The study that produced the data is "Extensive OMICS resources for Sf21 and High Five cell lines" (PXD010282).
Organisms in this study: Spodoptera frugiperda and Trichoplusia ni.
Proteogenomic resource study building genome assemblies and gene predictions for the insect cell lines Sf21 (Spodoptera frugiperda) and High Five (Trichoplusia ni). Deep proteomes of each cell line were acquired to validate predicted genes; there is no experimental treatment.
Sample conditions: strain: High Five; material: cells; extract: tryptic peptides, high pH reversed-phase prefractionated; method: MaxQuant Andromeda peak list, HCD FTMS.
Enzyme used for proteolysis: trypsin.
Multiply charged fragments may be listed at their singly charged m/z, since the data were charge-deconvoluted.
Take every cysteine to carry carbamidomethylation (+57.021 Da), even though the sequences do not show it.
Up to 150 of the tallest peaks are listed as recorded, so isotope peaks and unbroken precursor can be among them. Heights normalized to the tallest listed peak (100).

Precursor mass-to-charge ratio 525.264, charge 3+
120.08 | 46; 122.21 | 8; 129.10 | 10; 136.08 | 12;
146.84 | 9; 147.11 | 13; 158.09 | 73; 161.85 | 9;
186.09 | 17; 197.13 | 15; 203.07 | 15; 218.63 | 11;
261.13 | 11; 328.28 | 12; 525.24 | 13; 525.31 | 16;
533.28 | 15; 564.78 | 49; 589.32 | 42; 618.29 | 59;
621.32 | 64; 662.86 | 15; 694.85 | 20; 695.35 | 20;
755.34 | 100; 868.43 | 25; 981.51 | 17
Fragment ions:
- 120.08: imm. F
- 158.09: a2
- 186.09: b2
- 261.13: internal LM(ox)
- 564.78: y9++
- 589.32: y10-CH4SO++
- 618.29: y5
- 621.32: y10++
- 662.86: y11-CH4SO++
- 694.85: y11++
- 695.35: y11++ isotope
- 755.34: y6
- 868.43: y7
- 981.51: y8
Peptide candidates:
1. NAFLM(ox)LLHADQER (99%)
Theoretical neutral mass: 1572.7719 Da
Explained intensity: 78%
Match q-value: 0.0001
Order taken from the database: N1-A2, A9-R13